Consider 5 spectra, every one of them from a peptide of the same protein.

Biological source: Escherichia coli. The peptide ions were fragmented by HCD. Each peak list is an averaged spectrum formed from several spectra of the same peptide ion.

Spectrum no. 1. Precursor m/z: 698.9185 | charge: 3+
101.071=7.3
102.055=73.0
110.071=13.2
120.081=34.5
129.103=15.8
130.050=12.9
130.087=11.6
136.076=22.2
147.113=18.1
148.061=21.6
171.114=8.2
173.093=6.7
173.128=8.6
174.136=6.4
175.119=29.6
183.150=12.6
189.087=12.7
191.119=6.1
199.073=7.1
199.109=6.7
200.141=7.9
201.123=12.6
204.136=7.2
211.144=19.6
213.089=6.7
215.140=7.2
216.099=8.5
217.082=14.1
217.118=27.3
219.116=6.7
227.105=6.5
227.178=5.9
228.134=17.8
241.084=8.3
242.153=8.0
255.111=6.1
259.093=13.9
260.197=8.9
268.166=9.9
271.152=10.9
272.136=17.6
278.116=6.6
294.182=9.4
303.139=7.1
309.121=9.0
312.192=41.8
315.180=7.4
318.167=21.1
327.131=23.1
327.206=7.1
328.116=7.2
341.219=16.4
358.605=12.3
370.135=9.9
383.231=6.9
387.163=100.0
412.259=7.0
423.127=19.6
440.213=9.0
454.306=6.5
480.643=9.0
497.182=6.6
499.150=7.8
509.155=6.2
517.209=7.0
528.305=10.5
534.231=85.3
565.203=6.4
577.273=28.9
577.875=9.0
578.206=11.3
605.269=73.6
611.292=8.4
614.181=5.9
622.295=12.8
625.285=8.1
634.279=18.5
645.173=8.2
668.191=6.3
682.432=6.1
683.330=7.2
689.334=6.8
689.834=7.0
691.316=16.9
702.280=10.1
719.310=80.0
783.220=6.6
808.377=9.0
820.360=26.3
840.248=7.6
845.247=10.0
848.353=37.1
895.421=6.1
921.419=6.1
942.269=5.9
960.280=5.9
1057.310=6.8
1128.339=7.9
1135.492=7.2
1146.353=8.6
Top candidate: RDDFANETADDAEAGDSEE plus a potassium ion in place of a proton (+37.956 Da), site not determined
Reliability: confident
Assignments:
* 102.06 = E immonium
* 120.08 = F immonium
* 130.05 = y1-H2O
* 148.06 = y1
* 255.11 = b2-NH3
* 259.09 = y2-H2O
* 272.14 = b2
* 303.14 = b5(2+)
* 370.14 = b3-NH3
* 387.16 = b3
* 517.21 = b4-NH3
* 534.23 = b4
* 577.27 = a5
* 605.27 = b5
* 691.32 = a6
* 702.28 = b6-NH3
* 719.31 = b6
* 820.36 = a7
* 848.35 = b7
* 942.27 = y9-H2O
* 960.28 = y9
* 1057.31 = y10-H2O
* 1128.34 = y11-H2O
* 1146.35 = y11

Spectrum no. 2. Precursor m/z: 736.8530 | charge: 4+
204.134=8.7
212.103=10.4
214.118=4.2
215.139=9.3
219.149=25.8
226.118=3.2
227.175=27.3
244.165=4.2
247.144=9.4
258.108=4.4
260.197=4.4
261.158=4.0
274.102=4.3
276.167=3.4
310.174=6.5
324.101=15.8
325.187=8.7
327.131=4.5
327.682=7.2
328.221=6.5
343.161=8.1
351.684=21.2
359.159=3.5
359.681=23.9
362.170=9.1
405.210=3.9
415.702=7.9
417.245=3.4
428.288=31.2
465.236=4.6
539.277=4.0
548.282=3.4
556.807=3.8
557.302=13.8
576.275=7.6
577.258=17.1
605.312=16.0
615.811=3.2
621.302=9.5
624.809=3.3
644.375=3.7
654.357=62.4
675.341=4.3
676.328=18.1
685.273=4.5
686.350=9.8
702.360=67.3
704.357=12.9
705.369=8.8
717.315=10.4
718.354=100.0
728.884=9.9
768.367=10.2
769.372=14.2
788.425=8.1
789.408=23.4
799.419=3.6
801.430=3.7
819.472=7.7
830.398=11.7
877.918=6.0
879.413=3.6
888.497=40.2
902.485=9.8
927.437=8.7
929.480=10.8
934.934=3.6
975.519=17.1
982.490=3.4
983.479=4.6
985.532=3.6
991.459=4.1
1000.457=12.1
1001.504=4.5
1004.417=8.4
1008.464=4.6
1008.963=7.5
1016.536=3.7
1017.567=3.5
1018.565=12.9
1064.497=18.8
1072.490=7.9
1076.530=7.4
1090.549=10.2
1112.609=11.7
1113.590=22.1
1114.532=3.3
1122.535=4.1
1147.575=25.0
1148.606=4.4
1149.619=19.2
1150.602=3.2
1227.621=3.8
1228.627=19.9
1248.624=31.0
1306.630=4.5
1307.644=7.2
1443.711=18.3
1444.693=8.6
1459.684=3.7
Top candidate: MRHYEIVFMVHPDQS(+15.99)EQVPGMIER
Reliability: confident
Assignments:
* 351.68 = y6(2+)
* 359.16 = b5(2+)
* 415.70 = b6(2+)
* 417.25 = y3
* 465.24 = b7(2+)
* 548.28 = y4
* 605.31 = y5
* 702.36 = y6
* 717.32 = b5
* 801.43 = y7
* 830.40 = b6
* 929.48 = b7
* 934.93 = y16(2+)
* 1008.46 = b16(2+)
* 1008.96 = b16(2+) 13C
* 1072.49 = b17(2+)
* 1076.53 = b8
* 1114.53 = y19(2+)
* 1306.63 = b10
* 1307.64 = b10 13C
* 1443.71 = b11
* 1444.69 = b11 13C

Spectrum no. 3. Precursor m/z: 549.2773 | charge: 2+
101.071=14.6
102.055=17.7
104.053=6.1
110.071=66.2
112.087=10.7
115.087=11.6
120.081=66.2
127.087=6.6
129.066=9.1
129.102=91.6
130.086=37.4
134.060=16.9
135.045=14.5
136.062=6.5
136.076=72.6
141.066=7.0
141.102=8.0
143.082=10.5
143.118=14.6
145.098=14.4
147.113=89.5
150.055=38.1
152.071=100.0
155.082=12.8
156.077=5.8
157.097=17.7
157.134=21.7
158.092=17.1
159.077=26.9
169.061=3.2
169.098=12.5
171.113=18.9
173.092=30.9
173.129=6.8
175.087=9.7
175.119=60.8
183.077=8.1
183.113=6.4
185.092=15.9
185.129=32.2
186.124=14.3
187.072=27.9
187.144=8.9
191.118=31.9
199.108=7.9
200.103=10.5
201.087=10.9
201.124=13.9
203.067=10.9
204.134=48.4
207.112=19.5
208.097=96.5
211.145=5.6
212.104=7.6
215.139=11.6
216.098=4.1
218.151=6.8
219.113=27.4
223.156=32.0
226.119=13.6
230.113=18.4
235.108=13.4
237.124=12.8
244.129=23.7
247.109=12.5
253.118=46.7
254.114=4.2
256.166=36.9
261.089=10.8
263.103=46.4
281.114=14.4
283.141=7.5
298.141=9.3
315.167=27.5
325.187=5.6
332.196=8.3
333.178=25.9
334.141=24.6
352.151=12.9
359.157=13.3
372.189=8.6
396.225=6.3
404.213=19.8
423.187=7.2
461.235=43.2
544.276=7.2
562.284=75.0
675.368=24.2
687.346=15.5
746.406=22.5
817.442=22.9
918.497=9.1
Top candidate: Y(+15.99)TAAITGAEGK
Reliability: confident
Assignments:
* 102.06 = E immonium
* 129.10 = y1-H2O
* 130.09 = y1-NH3
* 136.08 = Y immonium
* 147.11 = y1
* 152.07 = a1
* 186.12 = y2-H2O
* 204.13 = y2
* 212.10 = internal TGA-H2O
* 226.12 = internal TAA-H2O
* 230.11 = internal TGA
* 244.13 = internal TAA
* 253.12 = a2
* 256.17 = internal AAI
* 263.10 = b2-H2O
* 281.11 = b2
* 315.17 = y3-H2O
* 333.18 = y3
* 334.14 = b3-H2O
* 352.15 = b3
* 359.16 = internal TGAE
* 404.21 = y4
* 423.19 = b4
* 461.24 = y5
* 544.28 = y6-H2O
* 562.28 = y6
* 675.37 = y7
* 746.41 = y8
* 817.44 = y9
* 918.50 = y10

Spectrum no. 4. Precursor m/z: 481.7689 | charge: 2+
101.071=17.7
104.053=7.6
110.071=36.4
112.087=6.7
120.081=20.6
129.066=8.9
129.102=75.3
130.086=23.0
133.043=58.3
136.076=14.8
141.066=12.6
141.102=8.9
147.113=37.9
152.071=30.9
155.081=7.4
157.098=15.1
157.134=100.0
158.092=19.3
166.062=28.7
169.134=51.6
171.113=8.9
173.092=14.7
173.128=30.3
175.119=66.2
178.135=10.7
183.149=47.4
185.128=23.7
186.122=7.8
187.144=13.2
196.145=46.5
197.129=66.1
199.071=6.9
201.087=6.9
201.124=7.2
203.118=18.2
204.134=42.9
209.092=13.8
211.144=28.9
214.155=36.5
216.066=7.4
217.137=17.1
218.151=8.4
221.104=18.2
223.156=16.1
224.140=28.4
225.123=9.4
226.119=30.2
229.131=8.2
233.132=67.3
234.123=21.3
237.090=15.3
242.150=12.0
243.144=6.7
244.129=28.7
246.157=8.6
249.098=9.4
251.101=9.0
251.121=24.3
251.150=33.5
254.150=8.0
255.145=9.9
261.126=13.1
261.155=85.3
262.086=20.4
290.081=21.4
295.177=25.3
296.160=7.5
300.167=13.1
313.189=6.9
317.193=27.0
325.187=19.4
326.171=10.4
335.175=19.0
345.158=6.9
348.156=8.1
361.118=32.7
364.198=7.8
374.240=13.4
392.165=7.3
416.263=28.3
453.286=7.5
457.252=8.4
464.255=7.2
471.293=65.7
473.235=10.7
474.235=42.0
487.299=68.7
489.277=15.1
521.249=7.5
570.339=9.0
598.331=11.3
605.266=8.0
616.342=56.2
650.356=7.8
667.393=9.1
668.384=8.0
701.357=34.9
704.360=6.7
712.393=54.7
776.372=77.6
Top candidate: QLAYP(+15.99)INK
Reliability: confident
Assignments:
* 101.07 = a1
* 129.10 = y1-H2O
* 130.09 = y1-NH3
* 136.08 = Y immonium
* 147.11 = y1
* 214.16 = a2
* 224.14 = b2-H2O
* 225.12 = b2-NH3
* 242.15 = b2
* 243.14 = y2-H2O
* 244.13 = y2-NH3
* 261.16 = y2
* 295.18 = b3-H2O
* 296.16 = b3-NH3
* 313.19 = b3
* 374.24 = y3
* 487.30 = y4
* 650.36 = y5
* 704.36 = y6-NH3

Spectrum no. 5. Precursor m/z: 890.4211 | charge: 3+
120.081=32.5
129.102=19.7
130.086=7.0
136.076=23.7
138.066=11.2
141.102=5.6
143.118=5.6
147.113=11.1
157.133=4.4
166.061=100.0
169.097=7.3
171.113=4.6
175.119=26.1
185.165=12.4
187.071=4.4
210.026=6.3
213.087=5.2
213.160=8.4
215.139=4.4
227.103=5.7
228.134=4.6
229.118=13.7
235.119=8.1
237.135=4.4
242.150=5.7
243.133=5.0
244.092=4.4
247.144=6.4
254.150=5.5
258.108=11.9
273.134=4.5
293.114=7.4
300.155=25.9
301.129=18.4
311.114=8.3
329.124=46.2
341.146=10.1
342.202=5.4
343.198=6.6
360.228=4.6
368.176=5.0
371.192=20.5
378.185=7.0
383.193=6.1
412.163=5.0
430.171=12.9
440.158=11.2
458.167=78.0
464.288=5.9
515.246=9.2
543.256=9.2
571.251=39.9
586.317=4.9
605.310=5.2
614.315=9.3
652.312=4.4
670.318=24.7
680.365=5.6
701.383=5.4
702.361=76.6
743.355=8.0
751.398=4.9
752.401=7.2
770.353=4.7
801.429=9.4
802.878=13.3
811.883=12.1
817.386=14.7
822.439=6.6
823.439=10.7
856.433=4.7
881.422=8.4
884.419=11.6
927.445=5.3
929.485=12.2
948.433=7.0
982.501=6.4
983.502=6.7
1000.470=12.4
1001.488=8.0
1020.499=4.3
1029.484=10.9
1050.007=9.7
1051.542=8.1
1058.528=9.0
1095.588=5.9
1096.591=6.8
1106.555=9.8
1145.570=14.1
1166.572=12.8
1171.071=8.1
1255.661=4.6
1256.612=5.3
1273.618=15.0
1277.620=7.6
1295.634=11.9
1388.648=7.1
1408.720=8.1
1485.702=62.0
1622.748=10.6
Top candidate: (+27.99)-HYEIVFMVHPDQSEQVPGMIER
Reliability: confident
Assignments:
* 120.08 = F immonium
* 136.08 = Y immonium
* 138.07 = a1
* 166.06 = b1
* 175.12 = y1
* 185.17 = internal IV-CO
* 213.09 = internal PD
* 213.16 = internal IV
* 215.14 = internal EI-CO
* 228.13 = internal QV
* 235.12 = internal HP
* 237.14 = internal VH
* 243.13 = internal EI
* 244.09 = internal DQ
* 247.14 = internal VF
* 254.15 = internal VPG
* 258.11 = internal EQ
* 293.11 = internal YE
* 301.13 = a2
* 311.11 = b2-H2O
* 329.12 = b2
* 341.15 = internal PDQ
* 342.20 = internal EIV
* 360.23 = internal IVF
* 368.18 = internal MVH
* 378.19 = internal VFM
* 430.17 = a3
* 440.16 = b3-H2O
* 458.17 = b3
* 515.25 = b8-H2O(2+)
* 543.26 = a4
* 571.25 = b4
* 605.31 = y5
* 652.31 = b5-H2O
* 670.32 = b5
* 702.36 = y6
* 743.36 = y13(2+)
* 801.43 = y7
* 802.88 = y14-H2O(2+)
* 811.88 = y14(2+)
* 817.39 = b6
* 884.42 = parent-H2O(3+)
* 929.49 = y8
* 948.43 = b7
* 1000.47 = y17(2+)
* 1029.48 = b8-H2O
* 1050.01 = y18(2+)
* 1058.53 = y9
* 1106.56 = y19(2+)
* 1145.57 = y10
* 1171.07 = y20(2+)
* 1273.62 = y11
* 1388.65 = y12
* 1485.70 = y13
* 1622.75 = y14

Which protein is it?
Small ribosomal subunit protein bS6 (rpsF, P02358).

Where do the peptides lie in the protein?
MRHYEIVFMVHPDQSEQVPGMIER (1-24), HYEIVFMVHPDQSEQVPGMIER (3-24), YTAAITGAEGK (25-35), QLAYPINK (46-53), RDDFANETADDAEAGDSEE (113-131).

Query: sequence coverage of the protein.
62 out of 135 residues (46%).